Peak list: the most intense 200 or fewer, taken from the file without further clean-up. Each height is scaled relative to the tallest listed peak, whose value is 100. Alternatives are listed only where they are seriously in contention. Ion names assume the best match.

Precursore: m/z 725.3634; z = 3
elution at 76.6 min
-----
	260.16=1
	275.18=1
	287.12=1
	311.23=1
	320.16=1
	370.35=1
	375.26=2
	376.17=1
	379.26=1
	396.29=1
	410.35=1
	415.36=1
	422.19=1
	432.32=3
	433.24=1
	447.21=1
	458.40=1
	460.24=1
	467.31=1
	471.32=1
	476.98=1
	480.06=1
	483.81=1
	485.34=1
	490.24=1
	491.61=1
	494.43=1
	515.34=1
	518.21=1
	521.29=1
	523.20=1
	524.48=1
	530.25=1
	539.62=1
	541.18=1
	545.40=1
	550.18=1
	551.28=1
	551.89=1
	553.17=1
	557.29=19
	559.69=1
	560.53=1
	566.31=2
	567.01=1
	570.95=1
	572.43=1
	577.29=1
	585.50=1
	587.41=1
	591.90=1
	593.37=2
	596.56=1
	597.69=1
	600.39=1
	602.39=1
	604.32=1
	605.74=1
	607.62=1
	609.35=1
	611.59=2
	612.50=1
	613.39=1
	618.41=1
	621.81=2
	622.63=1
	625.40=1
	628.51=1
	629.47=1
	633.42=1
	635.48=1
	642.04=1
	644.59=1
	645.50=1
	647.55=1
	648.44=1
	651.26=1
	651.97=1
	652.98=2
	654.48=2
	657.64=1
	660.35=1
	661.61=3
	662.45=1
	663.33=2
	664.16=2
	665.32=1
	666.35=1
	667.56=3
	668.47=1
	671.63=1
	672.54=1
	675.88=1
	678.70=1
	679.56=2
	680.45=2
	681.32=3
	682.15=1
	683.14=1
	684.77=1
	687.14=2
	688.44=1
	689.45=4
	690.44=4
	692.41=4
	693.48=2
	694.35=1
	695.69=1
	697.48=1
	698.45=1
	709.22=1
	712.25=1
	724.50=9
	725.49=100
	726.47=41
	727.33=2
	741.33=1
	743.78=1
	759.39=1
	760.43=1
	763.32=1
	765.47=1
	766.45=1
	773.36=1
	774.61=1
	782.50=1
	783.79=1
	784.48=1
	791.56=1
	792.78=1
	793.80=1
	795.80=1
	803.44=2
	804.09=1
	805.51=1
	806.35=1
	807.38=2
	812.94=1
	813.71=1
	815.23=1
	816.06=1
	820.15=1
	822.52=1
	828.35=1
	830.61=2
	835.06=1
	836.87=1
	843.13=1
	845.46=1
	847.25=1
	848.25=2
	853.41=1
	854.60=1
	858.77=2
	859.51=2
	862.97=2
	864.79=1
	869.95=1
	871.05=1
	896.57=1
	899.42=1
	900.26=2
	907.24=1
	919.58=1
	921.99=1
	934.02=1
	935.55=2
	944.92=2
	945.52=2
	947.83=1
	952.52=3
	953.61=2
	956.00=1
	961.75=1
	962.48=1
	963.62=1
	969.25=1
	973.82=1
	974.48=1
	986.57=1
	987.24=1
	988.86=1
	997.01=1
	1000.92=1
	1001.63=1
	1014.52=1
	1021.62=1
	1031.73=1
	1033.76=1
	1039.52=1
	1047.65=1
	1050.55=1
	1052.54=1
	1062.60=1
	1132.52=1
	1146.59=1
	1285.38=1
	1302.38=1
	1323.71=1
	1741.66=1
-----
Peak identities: y(2) at 260.16, b(3) at 320.16, y(3) at 375.26, y(4) at 432.32, y(5) at 545.40, y(13)++ at 661.61, y(6) at 692.41, y(6) 13C at 693.48, b(7) at 782.50, b(8) at 853.41, y(9) at 935.55, b(9) at 952.52, b(9) 13C at 953.61, y(10) at 1050.55
Plausible peptides:
1. TAFISDFAVTADGN[Deamidated]AFIGDIK (prob. 50%)
2. TAFISDFAVTADGNAFIGDIK at M+1 (prob. 45%)
Protein match: Inter-alpha-trypsin inhibitor heavy chain H1 (ITIH1, P19827); Protein positions: 94-114; Protein's organism: Homo sapiens; Observed mass: 2173.068 Da

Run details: The sample is from Homo sapiens. Enzyme used for proteolysis: trypsin. The fragmentation method was CID, and the measurements were made on LTQ Orbitrap Velos. Fragment masses are of low resolution, good to about 0.5 m/z.